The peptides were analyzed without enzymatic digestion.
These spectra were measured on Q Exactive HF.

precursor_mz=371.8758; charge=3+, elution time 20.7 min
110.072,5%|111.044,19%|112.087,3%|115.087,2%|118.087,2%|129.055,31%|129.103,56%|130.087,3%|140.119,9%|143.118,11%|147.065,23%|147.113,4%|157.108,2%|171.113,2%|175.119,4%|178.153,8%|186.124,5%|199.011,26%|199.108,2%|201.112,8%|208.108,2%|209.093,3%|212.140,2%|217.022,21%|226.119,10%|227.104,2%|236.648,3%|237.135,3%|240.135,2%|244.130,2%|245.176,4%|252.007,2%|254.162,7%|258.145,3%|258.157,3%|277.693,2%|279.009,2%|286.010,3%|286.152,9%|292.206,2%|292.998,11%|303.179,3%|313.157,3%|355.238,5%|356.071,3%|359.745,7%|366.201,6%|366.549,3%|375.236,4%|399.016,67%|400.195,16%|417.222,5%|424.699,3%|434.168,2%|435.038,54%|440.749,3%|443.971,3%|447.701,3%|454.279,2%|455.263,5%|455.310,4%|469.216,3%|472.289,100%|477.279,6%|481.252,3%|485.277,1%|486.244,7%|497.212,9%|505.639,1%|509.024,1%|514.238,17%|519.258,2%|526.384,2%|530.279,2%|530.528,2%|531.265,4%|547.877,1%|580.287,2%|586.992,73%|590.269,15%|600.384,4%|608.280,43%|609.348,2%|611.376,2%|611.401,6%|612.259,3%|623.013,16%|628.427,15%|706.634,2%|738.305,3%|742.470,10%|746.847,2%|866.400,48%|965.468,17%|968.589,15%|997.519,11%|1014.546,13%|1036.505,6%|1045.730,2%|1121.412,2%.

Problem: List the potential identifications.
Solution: RENNKPRTV - 99%

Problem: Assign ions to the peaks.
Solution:
| m/z | ion |
|---|---|
| 112.087 | imm. R-NH3 |
| 118.087 | y1 |
| 236.648 | y4²⁺ |
| 258.157 | a2 |
| 286.152 | b2 |
| 313.157 | b5-NH3²⁺ |
| 366.201 | precursor-NH3³⁺ |
| 375.236 | y3 |
| 400.195 | b3 |
| 454.279 | y4-H2O |
| 455.263 | y4-NH3 |
| 472.289 | y4 |
| 486.244 | a4 |
| 497.212 | b4-NH3 |
| 514.238 | b4 |
| 600.384 | y5 |

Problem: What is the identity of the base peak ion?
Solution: m/z 472.289 is assigned as y4, that is, the last 4 residues (PRTV), charge 1+.